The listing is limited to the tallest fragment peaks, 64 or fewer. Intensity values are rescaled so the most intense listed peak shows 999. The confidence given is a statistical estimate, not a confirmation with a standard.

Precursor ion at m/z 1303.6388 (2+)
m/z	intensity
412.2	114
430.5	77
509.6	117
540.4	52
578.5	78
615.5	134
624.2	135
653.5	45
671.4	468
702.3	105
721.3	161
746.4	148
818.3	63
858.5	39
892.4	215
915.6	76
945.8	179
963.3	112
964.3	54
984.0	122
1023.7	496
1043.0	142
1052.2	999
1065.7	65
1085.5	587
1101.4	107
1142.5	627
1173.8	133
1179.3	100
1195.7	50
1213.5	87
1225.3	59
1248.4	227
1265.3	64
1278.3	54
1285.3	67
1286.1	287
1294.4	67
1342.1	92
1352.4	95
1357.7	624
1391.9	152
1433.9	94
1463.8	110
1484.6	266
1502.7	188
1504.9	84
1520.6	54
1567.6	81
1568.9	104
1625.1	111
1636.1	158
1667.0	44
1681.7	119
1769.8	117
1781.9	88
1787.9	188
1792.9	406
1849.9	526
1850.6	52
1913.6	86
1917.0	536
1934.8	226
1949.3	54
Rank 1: GSDGSVGPVGPAGPIGSAGPP(ox)GFP(ox)GAPGP(ox)K(ox) picked at isotope +1, probability 0.20; GSDGSVGPVGPAGPIGSAGP(ox)PGFP(ox)GAPGP(ox)K(ox) picked at isotope +1, probability 0.20; GSDGSVGPVGPAGPIGSAGP(ox)PGFP(ox)GAP(ox)GPK(ox) picked at isotope +1, probability 0.20; GSDGSVGPVGPAGPIGSAGPP(ox)GFP(ox)GAP(ox)GPK(ox) picked at isotope +1, probability 0.20
Same sequence; the site is what is uncertain.
Organism: Homo sapiens
Precursor neutral mass: 2605.263 Da (M+1 peak)
Fragment assignments for the first candidate: 412.2 = y4-H2O+ | 540.4 = y6-H2O+ | 671.4 = y7+ | 818.3 = y8+ | 858.5 = y9-NH3+ | 892.4 = b11-H2O+ | 963.3 = b12-H2O+ | 964.3 = b12-H2O+ M+1 | 1023.7 = y23++ | 1052.2 = y24++ | 1085.5 = y11+ | 1101.4 = y25++ | 1142.5 = y12+ | 1173.8 = y27++ | 1195.7 = y13-H2O+ | 1213.5 = y13+ | 1294.4 = parent-H2O++ | 1357.7 = y15+ | 1463.8 = b18+ | 1502.7 = b19-H2O+ | 1520.6 = b19+ | 1567.6 = y17+ | 1769.8 = b22-H2O+ | 1787.9 = b22+ | 1792.9 = y20+ | 1849.9 = y21+ | 1917.0 = b23-H2O+ | 1934.8 = b23+

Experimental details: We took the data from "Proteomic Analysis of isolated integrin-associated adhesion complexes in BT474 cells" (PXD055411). The sample derives from Homo sapiens. Sample details: strain: BT474; material: isolated integrin-associated adhesion complexes. The measurements were made on LTQ FT. Fragment masses are of low resolution, good to about 0.5 m/z.